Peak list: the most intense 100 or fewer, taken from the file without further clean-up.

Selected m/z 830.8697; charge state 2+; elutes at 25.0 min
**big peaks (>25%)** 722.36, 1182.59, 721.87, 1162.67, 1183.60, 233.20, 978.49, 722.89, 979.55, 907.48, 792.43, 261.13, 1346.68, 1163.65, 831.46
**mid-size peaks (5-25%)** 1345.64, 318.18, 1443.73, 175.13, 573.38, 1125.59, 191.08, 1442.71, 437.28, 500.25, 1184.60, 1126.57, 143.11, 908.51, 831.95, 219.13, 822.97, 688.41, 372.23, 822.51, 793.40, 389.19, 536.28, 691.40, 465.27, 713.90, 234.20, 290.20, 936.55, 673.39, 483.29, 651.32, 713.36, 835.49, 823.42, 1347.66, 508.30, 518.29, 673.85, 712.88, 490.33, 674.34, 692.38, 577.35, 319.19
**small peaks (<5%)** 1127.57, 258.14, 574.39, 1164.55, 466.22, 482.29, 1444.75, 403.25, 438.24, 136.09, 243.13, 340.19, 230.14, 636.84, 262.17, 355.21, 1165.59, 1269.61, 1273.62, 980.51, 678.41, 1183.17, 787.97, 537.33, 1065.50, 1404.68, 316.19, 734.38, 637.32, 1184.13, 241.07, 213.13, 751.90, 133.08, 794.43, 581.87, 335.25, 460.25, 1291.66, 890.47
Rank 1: SMPYGFADTNSSIDR (prob. 0.99)
Modifications: none
Molecular formula: C70H105N19O26S
Share of listed intensity explained: 38%
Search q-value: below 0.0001
Taxon: Nitrosopumilus maritimus
Stretches of unproven order: S1-M2
Marked peaks:
136.09 Y immonium
175.13 y1
191.08 a2
219.13 b2
290.20 y2
316.19 b3
403.25 y3
490.33 y4
508.30 a5
518.29 b5-H2O
536.28 b5
537.33 b5 isotope
577.35 y5
691.40 y6
721.87 y13^2+
792.43 y7
793.40 y7 isotope
890.47 y8-NH3
907.48 y8
908.51 y8 isotope
978.49 y9
979.55 y9 isotope
1125.59 y10
1126.57 y10 isotope
1182.59 y11
1345.64 y12
1442.71 y13

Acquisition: The sample was obtained from Nitrosopumilus maritimus SCM1. Sample details: strain: SCM1; material: whole cells; medium: trace metal clean medium with 1 mM ammonia. The peptides come from proteins digested with trypsin. Data were collected on Orbitrap Fusion. Low-resolution MS/MS; allow 0.5 m/z on fragment masses.